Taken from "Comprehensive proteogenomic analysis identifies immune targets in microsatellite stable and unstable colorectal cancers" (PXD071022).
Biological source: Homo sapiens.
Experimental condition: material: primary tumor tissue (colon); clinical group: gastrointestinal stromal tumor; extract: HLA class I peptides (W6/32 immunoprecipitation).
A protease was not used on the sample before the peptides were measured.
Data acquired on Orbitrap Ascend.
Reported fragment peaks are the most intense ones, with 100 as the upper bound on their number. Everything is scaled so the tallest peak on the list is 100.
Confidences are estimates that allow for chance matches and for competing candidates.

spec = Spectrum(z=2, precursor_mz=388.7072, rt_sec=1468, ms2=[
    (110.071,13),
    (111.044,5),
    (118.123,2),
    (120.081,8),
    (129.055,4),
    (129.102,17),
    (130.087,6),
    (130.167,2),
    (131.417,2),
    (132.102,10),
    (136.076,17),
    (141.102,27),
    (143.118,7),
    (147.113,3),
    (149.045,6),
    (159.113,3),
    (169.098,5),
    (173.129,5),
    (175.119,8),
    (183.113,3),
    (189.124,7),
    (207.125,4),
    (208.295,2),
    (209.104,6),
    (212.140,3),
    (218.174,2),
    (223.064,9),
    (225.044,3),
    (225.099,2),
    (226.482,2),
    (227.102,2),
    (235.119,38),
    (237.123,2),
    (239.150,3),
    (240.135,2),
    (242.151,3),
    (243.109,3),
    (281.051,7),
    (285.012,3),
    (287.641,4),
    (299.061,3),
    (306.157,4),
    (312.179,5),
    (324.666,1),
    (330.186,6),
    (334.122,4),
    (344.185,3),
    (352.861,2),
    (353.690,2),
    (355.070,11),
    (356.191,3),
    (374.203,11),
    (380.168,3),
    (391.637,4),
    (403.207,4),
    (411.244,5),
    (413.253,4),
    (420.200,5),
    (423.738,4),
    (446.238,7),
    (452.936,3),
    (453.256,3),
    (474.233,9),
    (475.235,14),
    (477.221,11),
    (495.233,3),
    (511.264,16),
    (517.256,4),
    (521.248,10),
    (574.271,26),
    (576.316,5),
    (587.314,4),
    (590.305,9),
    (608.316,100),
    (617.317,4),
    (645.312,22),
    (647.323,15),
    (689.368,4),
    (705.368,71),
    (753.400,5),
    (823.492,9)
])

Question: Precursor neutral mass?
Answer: First m/z − 1.00728, then × 2: 775.400 Da.

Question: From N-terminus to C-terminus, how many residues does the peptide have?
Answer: Residues: 9.

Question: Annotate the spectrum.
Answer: 132.102 y1, 189.124 y2, 374.203 y5, 511.264 y6, 608.316 y7, 705.368 y8, 169.098 b2, 403.207 b4, 645.312 b8, 141.102 a2, 617.317 a8, 207.125 internal-PH-CO, 209.104 internal-HA, 235.119 internal-PH, 243.109 internal-AGGG, 306.157 internal-PHA, 420.200 internal-PHAGG, 477.221 internal-PHAGGG, 517.256 internal-PPHAGG, 110.071 imm H

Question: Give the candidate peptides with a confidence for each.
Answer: APPHAGGGI (secure, 99%)

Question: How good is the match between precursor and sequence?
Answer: Computed m/z 388.7061, giving +2.8 ppm error.